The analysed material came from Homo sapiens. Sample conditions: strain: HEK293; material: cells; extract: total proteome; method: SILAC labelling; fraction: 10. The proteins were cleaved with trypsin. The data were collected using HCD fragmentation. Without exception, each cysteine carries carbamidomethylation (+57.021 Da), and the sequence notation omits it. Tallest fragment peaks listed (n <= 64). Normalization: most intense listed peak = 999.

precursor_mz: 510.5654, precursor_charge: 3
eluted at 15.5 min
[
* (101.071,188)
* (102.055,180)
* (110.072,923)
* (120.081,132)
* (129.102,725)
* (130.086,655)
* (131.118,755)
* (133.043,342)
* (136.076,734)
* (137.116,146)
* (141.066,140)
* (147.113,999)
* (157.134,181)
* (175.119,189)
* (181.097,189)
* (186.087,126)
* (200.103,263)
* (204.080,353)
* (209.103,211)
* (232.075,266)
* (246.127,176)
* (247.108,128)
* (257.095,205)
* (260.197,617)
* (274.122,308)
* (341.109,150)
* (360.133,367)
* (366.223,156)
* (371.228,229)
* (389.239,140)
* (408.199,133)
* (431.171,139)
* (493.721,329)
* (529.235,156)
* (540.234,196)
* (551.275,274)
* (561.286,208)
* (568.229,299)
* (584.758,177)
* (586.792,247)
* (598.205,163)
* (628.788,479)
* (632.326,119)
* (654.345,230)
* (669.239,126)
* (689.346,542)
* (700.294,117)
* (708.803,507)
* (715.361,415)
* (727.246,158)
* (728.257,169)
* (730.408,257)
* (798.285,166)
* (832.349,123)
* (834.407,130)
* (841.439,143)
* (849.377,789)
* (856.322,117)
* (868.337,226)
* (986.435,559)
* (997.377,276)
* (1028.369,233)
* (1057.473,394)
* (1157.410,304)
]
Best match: ICAQAHCGAGDELK - very high
PTMs: only the fixed ones | Precursor error: -1.2 ppm | Bonds covered: 11 of 13 | Source protein: Erythroid differentiation-related factor 1 (EDRF1, Q3B7T1) | Location: 912-925 | Neutral mass: 1528.674 Da | Residues whose order the peaks leave open: A3-Q4, G10-D11
Fragment ions: {"imm(Q)": 101.071, "imm(E)": 102.055, "imm(H)": 110.072, "y1-H2O": 129.102, "y1-NH3": 130.086, "imm(C(cam))": 133.043, "y1": 147.113, "int GAG": 186.087, "int AQ": 200.103, "int CA-CO": 204.080, "int AH": 209.103, "int CA": 232.075, "a2": 246.127, "y2": 260.197, "b2": 274.122, "int CAQ": 360.133, "y3-H2O": 371.228, "y3": 389.239, "int AQAH": 408.199, "int CAQA": 431.171, "y9(2+)": 493.721, "y10(2+)": 529.235, "y5": 561.286, "y11-NH3(2+)": 584.758, "y12(2+)": 628.788, "y6": 632.326, "y7": 689.346, "y13-NH3(2+)": 700.294, "y13(2+)": 708.803, "y8-NH3": 832.349, "y8": 849.377, "y9": 986.435, "y10": 1057.473}